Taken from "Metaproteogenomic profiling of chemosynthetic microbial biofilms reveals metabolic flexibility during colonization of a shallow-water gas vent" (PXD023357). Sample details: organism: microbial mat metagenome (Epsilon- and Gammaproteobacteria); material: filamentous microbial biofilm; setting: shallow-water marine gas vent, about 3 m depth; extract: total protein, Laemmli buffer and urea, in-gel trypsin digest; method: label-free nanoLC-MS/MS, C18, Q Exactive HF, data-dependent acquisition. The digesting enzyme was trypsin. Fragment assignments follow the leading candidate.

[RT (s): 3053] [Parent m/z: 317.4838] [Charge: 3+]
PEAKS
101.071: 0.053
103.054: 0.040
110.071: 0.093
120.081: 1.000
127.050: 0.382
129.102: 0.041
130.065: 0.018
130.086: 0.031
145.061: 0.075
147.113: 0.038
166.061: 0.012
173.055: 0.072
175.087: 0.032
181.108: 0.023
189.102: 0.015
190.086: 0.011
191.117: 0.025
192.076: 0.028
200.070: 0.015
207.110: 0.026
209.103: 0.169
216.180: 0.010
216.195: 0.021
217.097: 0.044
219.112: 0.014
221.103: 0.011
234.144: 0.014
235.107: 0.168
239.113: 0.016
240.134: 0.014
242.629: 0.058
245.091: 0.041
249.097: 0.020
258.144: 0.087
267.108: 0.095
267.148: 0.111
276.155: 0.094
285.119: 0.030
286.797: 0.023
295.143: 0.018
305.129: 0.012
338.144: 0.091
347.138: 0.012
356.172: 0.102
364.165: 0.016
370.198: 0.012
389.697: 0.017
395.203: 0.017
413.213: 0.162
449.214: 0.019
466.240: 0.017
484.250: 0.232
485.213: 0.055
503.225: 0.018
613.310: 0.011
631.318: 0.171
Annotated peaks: y1 at 147.113, y2 at 276.155, y3 at 413.213, y3 2+ at 207.110, y4 at 484.250, y4 2+ at 242.629, y5 at 631.318, y6 2+ at 389.697, b2 at 173.055, b6 2+ at 338.144, y1-H2O at 129.102, y1-NH3 at 130.086, y2-H2O at 258.144, y3-H2O at 395.203, y4-H2O at 466.240, y5-H2O at 613.310, a2 at 145.061, int(AH-CO) at 181.108, int(FA-CO) at 191.117, int(AH) at 209.103, int(FA) at 219.112, int(HE-CO) at 239.113, int(HE-H2O) at 249.097, int(HE) at 267.108, int(FF-CO) at 267.148, int(FF) at 295.143, int(FAH) at 356.172, int(FAHE) at 485.213, immonium H at 110.071, immonium F at 120.081
Assignment: GDFFAHEK
Assignment confidence: 99%
Monoisotopic mass: 949.4294 Da; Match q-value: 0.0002; Measured neutral mass: 949.430 Da